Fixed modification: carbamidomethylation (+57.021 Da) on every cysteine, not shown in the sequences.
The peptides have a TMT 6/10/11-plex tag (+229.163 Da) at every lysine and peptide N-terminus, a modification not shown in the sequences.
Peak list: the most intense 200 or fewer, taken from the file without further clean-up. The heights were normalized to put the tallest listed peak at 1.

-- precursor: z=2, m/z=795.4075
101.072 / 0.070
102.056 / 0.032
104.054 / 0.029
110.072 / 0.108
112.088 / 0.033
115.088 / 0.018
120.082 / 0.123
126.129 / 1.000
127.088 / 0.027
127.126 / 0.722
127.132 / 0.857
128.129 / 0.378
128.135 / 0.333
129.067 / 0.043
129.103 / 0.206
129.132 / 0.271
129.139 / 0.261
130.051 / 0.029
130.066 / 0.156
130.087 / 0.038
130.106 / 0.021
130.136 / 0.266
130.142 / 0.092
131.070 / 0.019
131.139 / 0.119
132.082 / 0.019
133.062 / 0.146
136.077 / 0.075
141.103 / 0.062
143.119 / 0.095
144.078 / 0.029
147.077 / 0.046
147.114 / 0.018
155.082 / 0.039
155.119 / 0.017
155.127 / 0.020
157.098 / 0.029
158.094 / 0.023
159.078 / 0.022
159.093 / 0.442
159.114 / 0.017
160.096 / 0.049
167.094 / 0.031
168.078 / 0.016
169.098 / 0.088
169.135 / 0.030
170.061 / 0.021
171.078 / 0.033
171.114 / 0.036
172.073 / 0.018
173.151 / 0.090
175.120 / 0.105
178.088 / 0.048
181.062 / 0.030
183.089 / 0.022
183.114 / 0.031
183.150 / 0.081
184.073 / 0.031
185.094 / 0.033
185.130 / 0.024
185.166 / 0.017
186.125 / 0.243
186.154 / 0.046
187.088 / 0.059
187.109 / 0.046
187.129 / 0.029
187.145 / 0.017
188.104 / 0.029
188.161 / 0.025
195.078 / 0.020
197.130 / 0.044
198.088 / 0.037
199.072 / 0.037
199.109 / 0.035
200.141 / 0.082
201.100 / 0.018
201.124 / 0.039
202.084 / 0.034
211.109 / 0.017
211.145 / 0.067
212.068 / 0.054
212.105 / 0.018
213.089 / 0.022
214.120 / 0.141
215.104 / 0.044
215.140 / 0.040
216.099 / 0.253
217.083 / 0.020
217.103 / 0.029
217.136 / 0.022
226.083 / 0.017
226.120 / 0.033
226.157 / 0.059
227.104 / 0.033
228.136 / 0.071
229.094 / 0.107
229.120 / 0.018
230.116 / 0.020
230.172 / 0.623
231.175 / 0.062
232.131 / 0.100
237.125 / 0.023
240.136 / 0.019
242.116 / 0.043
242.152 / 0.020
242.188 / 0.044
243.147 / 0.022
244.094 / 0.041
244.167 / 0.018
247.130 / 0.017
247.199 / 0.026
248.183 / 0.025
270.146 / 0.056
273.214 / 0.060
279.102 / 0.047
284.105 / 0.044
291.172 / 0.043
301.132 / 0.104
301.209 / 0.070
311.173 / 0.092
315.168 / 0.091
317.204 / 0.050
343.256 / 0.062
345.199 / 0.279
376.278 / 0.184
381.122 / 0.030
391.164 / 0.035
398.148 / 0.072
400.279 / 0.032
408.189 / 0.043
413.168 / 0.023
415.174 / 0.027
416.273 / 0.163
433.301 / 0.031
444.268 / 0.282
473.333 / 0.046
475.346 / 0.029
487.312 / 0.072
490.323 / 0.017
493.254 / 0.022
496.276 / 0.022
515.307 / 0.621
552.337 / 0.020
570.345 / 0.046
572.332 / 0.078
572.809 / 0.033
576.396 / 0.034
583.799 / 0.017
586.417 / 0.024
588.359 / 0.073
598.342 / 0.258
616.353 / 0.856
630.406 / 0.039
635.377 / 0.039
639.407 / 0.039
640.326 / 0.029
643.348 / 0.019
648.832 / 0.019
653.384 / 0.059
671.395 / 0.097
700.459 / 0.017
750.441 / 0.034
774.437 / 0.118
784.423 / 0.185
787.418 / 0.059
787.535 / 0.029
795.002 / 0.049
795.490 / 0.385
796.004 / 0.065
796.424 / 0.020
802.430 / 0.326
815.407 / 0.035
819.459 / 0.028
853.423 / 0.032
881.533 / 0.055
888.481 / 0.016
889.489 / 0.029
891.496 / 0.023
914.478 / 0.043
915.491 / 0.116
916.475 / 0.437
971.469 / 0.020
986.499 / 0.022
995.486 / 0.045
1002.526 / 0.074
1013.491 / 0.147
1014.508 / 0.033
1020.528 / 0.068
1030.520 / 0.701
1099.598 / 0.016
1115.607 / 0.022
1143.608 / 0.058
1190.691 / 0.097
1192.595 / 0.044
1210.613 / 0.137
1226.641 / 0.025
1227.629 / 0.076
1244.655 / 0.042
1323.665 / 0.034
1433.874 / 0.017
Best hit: DVATWNNLTNVN - 0.99
Monoisotopic mass: 1588.8048 Da
Cleavages seen: 11 of 11
Observed mass: 1588.800 Da
Peaks accounted for:
| m/z | ion |
|---|---|
| 126.13 | reporter |
| 127.13 | reporter |
| 127.13 | reporter |
| 128.13 | reporter |
| 128.14 | reporter |
| 129.13 | reporter |
| 129.14 | reporter |
| 130.14 | reporter |
| 130.14 | reporter |
| 131.14 | reporter |
| 133.06 | y1 |
| 143.12 | int(VA-CO) |
| 159.09 | imm W |
| 160.10 | imm W isotope |
| 171.11 | int(VA) |
| 187.15 | int(LT-CO) |
| 188.10 | int(TN-CO) |
| 197.13 | int(LT-H2O) |
| 198.09 | int(TN-H2O) |
| 200.14 | int(NL-CO) |
| 201.10 | int(NN-CO) |
| 214.12 | y2-H2O |
| 215.10 | y2-NH3 |
| 215.14 | int(LT) |
| 216.10 | int(TN) |
| 217.10 | int(TN) isotope |
| 228.14 | int(NL) |
| 229.09 | int(NN) |
| 230.17 | tag ion |
| 231.18 | tag ion isotope |
| 232.13 | y2 |
| 301.13 | int(WN) |
| 315.17 | int(TNV) |
| 317.20 | a1 |
| 345.20 | b1 |
| 415.17 | int(WNN) |
| 416.27 | a2 |
| 444.27 | b2 |
| 487.31 | a3 |
| 515.31 | b3 |
| 588.36 | a4 |
| 598.34 | b4-H2O |
| 616.35 | b4 |
| 774.44 | a5 |
| 784.42 | b5-H2O |
| 802.43 | b5 |
| 888.48 | a6 |
| 916.48 | b6 |
| 1002.53 | a7 |
| 1013.49 | b7-NH3 |
| 1030.52 | b7 |
| 1115.61 | a8 |
| 1143.61 | b8 |
| 1226.64 | b9-H2O |
| 1227.63 | b9-NH3 |
| 1244.66 | b9 |

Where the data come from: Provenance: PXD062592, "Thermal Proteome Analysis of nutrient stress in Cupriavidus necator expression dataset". The sample analysed here came from Cupriavidus necator H16. Sample conditions: strain: H16; material: cells. Protease used: trypsin. The mass spectrometer used for acquisition was Q Exactive. Note that fragments of known charge are reported as if singly charged.